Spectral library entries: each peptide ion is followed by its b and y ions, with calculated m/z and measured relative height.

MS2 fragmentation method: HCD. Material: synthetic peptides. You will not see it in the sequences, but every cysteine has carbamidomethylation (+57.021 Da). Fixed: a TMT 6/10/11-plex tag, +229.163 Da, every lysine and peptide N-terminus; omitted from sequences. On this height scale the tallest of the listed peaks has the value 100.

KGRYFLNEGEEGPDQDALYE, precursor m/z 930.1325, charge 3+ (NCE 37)
-----
148.060	27% "y1"
294.218	2% "b1^2"
311.124	100% "y2"
400.779	6% "b3^2"
424.208	2% "y3"
482.311	3% "b4^2"
555.845	8% "b5^2"
587.428	14% "b1"
612.387	12% "b6^2"
644.450	2% "b2"
669.408	25% "b7^2"
733.930	35% "b8^2"
762.440	25% "b9^2"
800.551	3% "b3"
826.962	66% "b10^2"
891.483	60% "b11^2"
919.994	54% "b12^2"
968.520	3% "b13^2"
1026.034	44% "b14^2"
1090.063	5% "b15^2"
1147.576	44% "b16^2"
1183.095	10% "b17^2"
1223.766	2% "b6"
1466.852	2% "b8"
-----

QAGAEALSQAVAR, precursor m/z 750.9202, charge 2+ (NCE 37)
-----
175.119	74% "y1"
246.156	13% "y2"
345.224	8% "y3"
358.229	100% "b1"
416.262	12% "y4"
429.266	33% "b2"
486.287	21% "b3"
544.320	7% "y5"
557.324	21% "b4"
631.352	12% "y6"
686.367	44% "b5"
744.436	8% "y7"
757.404	57% "b6"
815.473	28% "y8"
870.488	23% "b7"
944.516	9% "y9"
957.520	12% "b8"
1015.553	7% "y10"
1072.575	27% "y11"
1085.579	7% "b9"
1143.612	44% "y12"
1156.616	10% "b10"
1255.684	5% "b11"
1326.721	10% "b12"
-----

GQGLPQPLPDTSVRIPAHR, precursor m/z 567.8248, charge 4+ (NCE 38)
-----
175.119	54% "y1"
287.192	10% "b1"
312.178	3% "y2"
375.230	2% "y6^2"
383.215	2% "y3"
415.250	23% "b2"
468.280	2% "y8^2"
472.272	100% "b3"
480.268	18% "y4"
518.804	36% "y9^2"
576.318	5% "y10^2"
585.356	74% "b4"
593.352	7% "y5"
624.844	34% "y11^2"
681.386	9% "y12^2"
682.409	3% "b5"
729.912	43% "y13^2"
810.467	14% "b6"
842.468	3% "y15^2"
1232.684	7% "b10"
-----

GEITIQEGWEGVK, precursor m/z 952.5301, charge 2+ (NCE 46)
-----
287.192	25% "b1"
376.276	45% "y1"
416.234	100% "b2"
475.344	11% "y2"
517.279	2% "y7^2"
529.318	39% "b3"
532.366	14% "y3"
630.366	46% "b4"
661.408	4% "y4"
743.450	10% "b5"
847.488	1% "y5"
871.509	7% "b6"
904.509	3% "y6"
1000.551	3% "b7"
1057.573	3% "b8"
-----

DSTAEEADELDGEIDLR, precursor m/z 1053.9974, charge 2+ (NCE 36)
-----
175.119	17% "y1"
288.203	100% "y2"
345.197	18% "b1"
432.229	4% "b2"
516.314	8% "y4"
533.277	11% "b3"
604.314	11% "b4"
702.378	52% "y6"
733.357	19% "b5"
817.405	3% "y7"
862.399	17% "b6"
930.489	4% "y8"
933.436	9% "b7"
1048.463	24% "b8"
1059.532	16% "y9"
1177.506	15% "b9"
1245.596	4% "y11"
1290.590	3% "b10"
1405.617	20% "b11"
1591.681	8% "b13"
1762.798	2% "y16"
1819.792	16% "b15"
-----

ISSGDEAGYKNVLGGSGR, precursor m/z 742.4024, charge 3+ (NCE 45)
-----
175.119	49% "y1"
232.140	13% "y2"
319.172	8% "y3"
343.254	66% "b1"
376.194	14% "y4"
430.286	33% "b2"
433.215	48% "y5"
517.318	15% "b3"
546.299	39% "y6"
558.838	6% "y9^2"
574.340	17% "b4"
640.370	5% "y10^2"
645.368	22% "y7"
668.880	5% "y11^2"
689.367	100% "b5"
704.399	10% "y12^2"
733.898	11% "b10^2"
759.411	29% "y8"
768.920	11% "y13^2"
790.920	24% "b11^2"
818.409	49% "b6"
840.454	3% "b12^2"
889.446	21% "b7"
898.460	3% "y16^2"
941.976	5% "y17^2"
946.468	33% "b8"
1026.044	3% "b17^2"
1109.531	15% "b9"
1116.669	5% "y9"
1336.753	7% "y11"
1407.791	5% "y12"
1536.833	3% "y13"
-----

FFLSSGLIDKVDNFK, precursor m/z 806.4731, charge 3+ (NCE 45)
-----
376.276	36% "y1"
377.239	100% "b1"
523.344	18% "y2"
524.307	74% "b2"
604.874	10% "y6^2"
637.391	73% "b3"
724.423	21% "b4"
752.414	17% "y4"
811.455	13% "b5"
851.482	13% "y5"
868.477	33% "b6"
891.016	3% "y12^2"
981.561	16% "b7"
1094.645	6% "b8"
1208.740	3% "y6"
1209.672	13% "b9"
1323.767	3% "y7"
-----

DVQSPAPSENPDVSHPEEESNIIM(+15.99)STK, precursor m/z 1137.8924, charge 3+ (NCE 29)
-----
345.197	27% "b1"
376.276	27% "y1"
444.266	20% "b2"
477.323	13% "y2"
564.355	27% "y3"
572.324	47% "b3"
659.356	67% "b4"
711.391	20% "y4"
811.911	20% "y12^2"
824.475	20% "y5"
827.446	100% "b6"
880.440	13% "y13^2"
895.431	27% "b15^2"
923.956	7% "y14^2"
973.491	13% "y15^2"
1008.479	7% "b17^2"
1011.531	7% "b8"
1051.602	7% "y7"
1073.000	7% "b18^2"
1079.530	13% "y17^2"
1140.573	33% "b9"
1238.059	7% "b21^2"
1254.616	60% "b10"
1267.677	7% "y9"
1294.601	13% "b22^2"
1351.669	13% "b11"
1396.719	7% "y10"
1466.696	27% "b12"
1565.765	13% "b13"
1622.814	60% "y12"
1652.797	20% "b14"
1789.855	7% "b15"
-----

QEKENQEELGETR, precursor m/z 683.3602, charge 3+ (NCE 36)
-----
175.119	42% "y1"
276.167	100% "y2"
358.229	16% "b1"
422.768	10% "b3^2"
462.231	9% "y4"
487.290	40% "b4^2"
544.311	23% "b5^2"
575.315	34% "y5"
608.340	24% "b6^2"
672.862	40% "b7^2"
704.357	22% "y6"
737.383	81% "b8^2"
781.405	20% "y11^2"
793.925	31% "b9^2"
822.436	49% "b10^2"
833.400	15% "y7"
845.926	18% "y12^2"
886.957	77% "b11^2"
937.481	47% "b12^2"
961.458	14% "y8"
1075.501	17% "y9"
1204.544	4% "y10"
-----

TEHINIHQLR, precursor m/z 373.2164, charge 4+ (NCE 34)
-----
175.119	42% "y1"
277.164	35% "y4^2"
288.203	37% "y2"
299.163	58% "b3^2"
331.218	33% "b1"
333.706	7% "y5^2"
344.202	9% "y8^3"
355.705	21% "b4^2"
390.727	14% "y6^2"
412.727	98% "b5^2"
416.262	79% "y3"
439.249	2% "b9^3"
447.269	7% "y7^2"
460.260	100% "b2"
469.269	7% "b6^2"
515.799	2% "y8^2"
553.320	40% "y4"
597.319	51% "b3"
666.405	7% "y5"
710.403	5% "b4"
780.448	12% "y6"
824.446	7% "b5"
-----

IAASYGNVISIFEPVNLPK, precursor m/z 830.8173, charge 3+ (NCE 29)
-----
343.254	9% "b1"
376.276	25% "y1"
414.291	3% "b2"
448.792	21% "y6^2"
473.328	100% "y2"
485.328	5% "b3"
572.361	9% "b4"
586.413	15% "y3"
700.456	21% "y4"
735.424	8% "b5"
792.445	6% "b6"
799.524	10% "y5"
896.577	82% "y6"
906.488	38% "b7"
1005.557	36% "b8"
1025.619	16% "y7"
1118.641	22% "b9"
1172.688	21% "y8"
1205.673	12% "b10"
1318.757	8% "b11"
1372.804	5% "y10"
1465.825	7% "b12"
1594.868	15% "b13"
-----

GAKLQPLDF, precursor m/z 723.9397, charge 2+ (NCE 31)
-----
281.113	3% "y2"
287.192	2% "b1"
394.197	1% "y3"
414.789	7% "b4^2"
478.818	83% "b5^2"
491.250	18% "y4"
527.345	9% "b6^2"
583.887	34% "b7^2"
641.400	100% "b8^2"
828.571	7% "b4"
956.629	16% "b5"
1089.651	1% "y7"
-----

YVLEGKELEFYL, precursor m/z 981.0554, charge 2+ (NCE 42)
-----
295.165	5% "y2"
393.234	100% "b1"
492.302	63% "b2"
574.858	11% "b6^2"
605.386	31% "b3"
639.379	42% "b7^2"
695.921	15% "b8^2"
734.429	30% "b4"
760.442	32% "b9^2"
791.450	8% "b5"
833.976	4% "b10^2"
915.508	8% "b11^2"
1227.682	4% "y8"
1277.751	2% "b7"
1356.725	1% "y9"
-----

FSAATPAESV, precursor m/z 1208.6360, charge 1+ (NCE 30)
-----
205.118	1% "y2"
334.161	2% "y3"
377.239	20% "b1"
464.271	22% "b2"
502.251	19% "y5"
535.308	39% "b3"
603.298	5% "y6"
606.345	78% "b4"
707.393	100% "b5"
875.482	8% "b7"
1004.525	13% "b8"
1091.557	5% "b9"
-----